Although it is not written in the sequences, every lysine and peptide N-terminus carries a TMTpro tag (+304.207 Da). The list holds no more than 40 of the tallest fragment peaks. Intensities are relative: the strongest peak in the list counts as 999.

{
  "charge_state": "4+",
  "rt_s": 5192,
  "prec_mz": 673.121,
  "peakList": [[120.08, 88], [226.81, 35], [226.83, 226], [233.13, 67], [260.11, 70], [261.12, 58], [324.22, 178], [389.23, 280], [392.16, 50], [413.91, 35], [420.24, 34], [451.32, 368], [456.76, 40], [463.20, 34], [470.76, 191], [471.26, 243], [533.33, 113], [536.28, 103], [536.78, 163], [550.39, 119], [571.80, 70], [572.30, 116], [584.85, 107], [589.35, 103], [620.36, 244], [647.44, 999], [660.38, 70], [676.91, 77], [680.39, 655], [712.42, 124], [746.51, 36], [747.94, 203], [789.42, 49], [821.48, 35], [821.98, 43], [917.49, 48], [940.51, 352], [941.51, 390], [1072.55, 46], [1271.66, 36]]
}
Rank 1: GTSKGEAIAAFMQEAPFIGR
Confidence: 99%
Other possibilities: none
Calculated monoisotopic mass: 2688.4555 Da | Cleavages seen: 10 of 19 | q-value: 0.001 | Neutral mass: 2688.455 Da
Ions assigned:
mz,ion
620.36,b7 2+
747.94,b10 2+
712.42,b9 2+
584.85,b6 2+
589.35,y5
120.08,F immonium
676.91,b8 2+
660.38,y6
789.42,y7
917.49,y8
821.98,b11 2+ isotope
821.48,b11 2+
Probably co-isolated: DLFPYMAGAVPVK [z=3] - y1 451.32, b2 533.33, y2 550.39, y3 647.44, b3 680.39, y4 746.51, b5 940.51

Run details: Digestion protease: trypsin. Note that the instrument was Orbitrap Fusion Lumos.